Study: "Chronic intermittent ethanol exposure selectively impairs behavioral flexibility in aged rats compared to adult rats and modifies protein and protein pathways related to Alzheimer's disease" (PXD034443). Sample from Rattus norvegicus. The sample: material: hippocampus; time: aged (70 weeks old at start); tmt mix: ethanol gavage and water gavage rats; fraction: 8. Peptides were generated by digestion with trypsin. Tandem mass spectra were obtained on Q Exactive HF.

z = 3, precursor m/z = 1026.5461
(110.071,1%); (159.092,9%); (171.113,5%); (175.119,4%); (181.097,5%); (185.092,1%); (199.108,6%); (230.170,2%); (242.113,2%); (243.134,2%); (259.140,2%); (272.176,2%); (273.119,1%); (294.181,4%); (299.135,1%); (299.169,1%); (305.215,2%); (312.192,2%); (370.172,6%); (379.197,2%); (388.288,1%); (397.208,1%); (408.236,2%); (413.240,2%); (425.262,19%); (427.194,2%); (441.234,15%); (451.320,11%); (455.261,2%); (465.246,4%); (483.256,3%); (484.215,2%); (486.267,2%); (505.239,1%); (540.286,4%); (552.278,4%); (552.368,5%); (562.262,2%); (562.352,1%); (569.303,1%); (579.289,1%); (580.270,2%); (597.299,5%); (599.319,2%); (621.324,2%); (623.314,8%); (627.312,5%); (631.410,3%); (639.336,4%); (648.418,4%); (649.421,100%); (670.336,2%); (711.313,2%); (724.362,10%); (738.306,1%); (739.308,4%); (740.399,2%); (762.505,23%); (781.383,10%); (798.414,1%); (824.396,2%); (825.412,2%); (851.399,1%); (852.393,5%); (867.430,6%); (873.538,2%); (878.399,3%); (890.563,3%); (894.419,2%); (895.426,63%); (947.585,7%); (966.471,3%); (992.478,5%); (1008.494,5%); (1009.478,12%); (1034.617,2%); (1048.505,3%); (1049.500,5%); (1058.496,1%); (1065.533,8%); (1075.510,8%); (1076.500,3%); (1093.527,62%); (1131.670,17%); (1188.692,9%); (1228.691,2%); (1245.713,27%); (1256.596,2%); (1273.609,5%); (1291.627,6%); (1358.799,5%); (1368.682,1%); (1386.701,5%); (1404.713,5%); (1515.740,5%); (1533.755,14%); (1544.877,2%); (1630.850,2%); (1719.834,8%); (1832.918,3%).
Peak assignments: 451.320 = y1 +K(+304.21); 552.368 = y2 +T; 649.421 = y3 +P; 762.505 = y4 +L; 890.563 = y5 +Q; 947.585 = y6 +G; 1034.617 = y7 +S; 1131.670 = y8 +P; 1188.692 = y9 +G; 1245.713 = y10 +G; 1358.799 = y11 +I; 1544.877 = y12 +W; 465.246 = b1 +(+304.21)-C(+57.02); 552.278 = b2 +S; 623.314 = b3 +A; 724.362 = b4 +T; 781.383 = b5 +G; 895.426 = b6 +N; 992.478 = b7 +P; 1093.527 = b8 +T; 1291.627 = b10 +PT; 1404.713 = b11 +L; 1533.755 = b12 +E; 1719.834 = b13 +W; 1832.918 = b14 +I; 631.410 = y3-H2O; 873.538 = y5-NH3; 1228.691 = y10-NH3; 878.399 = b6-NH3; 1075.510 = b8-H2O; 1076.500 = b8-NH3; 1273.609 = b10-H2O; 1386.701 = b11-H2O; 1515.740 = b12-H2O; 867.430 = a6; 1065.533 = a8; 171.113 = internal-IG; 181.097 = internal-PT-H2O; 185.092 = internal-PS; 199.108 = internal-PT; 242.113 = internal-GPS; 243.134 = internal-LE; 273.119 = internal-TGN; 294.181 = internal-PTL-H2O; 299.135 = internal-GGPS; 299.169 = internal-GQL; 312.192 = internal-PTL; 370.172 = internal-TGNP; 397.208 = internal-PTPT; 413.240 = internal-TPTL; 441.234 = internal-PTLE; 483.256 = internal-PSGQL; 627.312 = internal-PTLEW; 639.336 = internal-PTPTLE; 740.399 = internal-PTLEWI; 159.092 = imm. W; 305.215 = intact tag
Possible identities:
#1 (+304.21)-C(+57.02)SATGNPTPTLEWIGGPSGQLPTK(+304.21) [99%]
Modified residues: a TMTpro tag on the N-terminus, carbamidomethylation on C1 and a TMTpro tag on K24; Mass error: +0.5 ppm; Matched intensity: 81%; Taxon: Rattus norvegicus; Precursor neutral mass: 3076.616 Da; Order not shown by the fragments: P9-T10